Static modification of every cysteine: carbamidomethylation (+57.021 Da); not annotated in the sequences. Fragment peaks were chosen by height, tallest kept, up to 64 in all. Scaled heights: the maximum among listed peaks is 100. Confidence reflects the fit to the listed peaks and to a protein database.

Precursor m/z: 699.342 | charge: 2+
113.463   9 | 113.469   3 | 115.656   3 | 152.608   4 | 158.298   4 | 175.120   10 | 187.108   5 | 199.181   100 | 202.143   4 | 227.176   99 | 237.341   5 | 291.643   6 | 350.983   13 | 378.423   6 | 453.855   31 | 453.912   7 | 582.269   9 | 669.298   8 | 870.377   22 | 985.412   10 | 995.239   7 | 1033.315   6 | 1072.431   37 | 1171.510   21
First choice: LLVSDSNSFMER
Confidence: 0.99
Mods: none
Theoretical neutral mass: 1396.6657 Da
Backbone bonds with an ion: 7 of 11
From protein: Zinc finger protein 572 (ZNF572, Q7Z3I7)
Organism: Homo sapiens
Precursor neutral mass: 1396.669 Da
Order not fixed by the main ion series: S6-N7, F9-E11
Labelled peaks:
* 199.181 = a2
* 227.176 = b2
* 1072.431 = y9
* 870.377 = y7
* 1171.510 = y10
* 985.412 = y8
* 175.120 = y1
* 582.269 = y4
* 669.298 = y5
* 187.108 = int VS

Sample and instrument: Species of origin: Homo sapiens. The protease here was trypsin. The peptide ions were fragmented by HCD.